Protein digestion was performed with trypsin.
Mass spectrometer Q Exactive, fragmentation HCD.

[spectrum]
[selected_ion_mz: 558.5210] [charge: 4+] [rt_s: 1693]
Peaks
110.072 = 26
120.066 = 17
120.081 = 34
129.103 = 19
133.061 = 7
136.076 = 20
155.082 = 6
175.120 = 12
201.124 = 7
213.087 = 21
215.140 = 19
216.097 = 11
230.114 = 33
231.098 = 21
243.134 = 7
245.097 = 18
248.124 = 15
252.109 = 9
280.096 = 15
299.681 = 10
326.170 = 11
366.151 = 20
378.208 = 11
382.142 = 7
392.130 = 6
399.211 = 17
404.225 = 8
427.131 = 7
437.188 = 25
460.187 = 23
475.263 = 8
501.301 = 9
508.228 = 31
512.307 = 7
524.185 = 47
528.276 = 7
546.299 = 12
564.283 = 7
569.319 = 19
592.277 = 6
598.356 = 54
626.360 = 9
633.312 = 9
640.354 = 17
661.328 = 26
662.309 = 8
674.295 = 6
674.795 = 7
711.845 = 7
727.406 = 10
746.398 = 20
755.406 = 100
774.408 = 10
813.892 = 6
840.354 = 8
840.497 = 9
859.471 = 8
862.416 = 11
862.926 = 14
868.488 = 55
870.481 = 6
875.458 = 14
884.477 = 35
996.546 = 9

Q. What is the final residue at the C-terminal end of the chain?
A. It is arginine (R).

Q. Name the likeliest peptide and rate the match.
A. HNNAAPGFSQAHDPFAGLSHR, near certain

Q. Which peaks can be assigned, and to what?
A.
| m/z | ion |
|---|---|
| 175.12 | y1 |
| 399.21 | y3 |
| 569.32 | y5 |
| 640.35 | y6 |
| 884.48 | y8 |
| 711.85 | y13²⁺ |
| 813.89 | y15²⁺ |
| 862.42 | y16²⁺ |
| 252.11 | b2 |
| 366.15 | b3 |
| 437.19 | b4 |
| 508.23 | b5 |
| 662.31 | b7 |
| 674.30 | b13²⁺ |
| 110.07 | imm H |
| 120.08 | imm F |
| 674.80 | b13²⁺ isotope |

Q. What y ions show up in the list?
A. y1, y3, y5, y6, y8, y13, y15 and y16.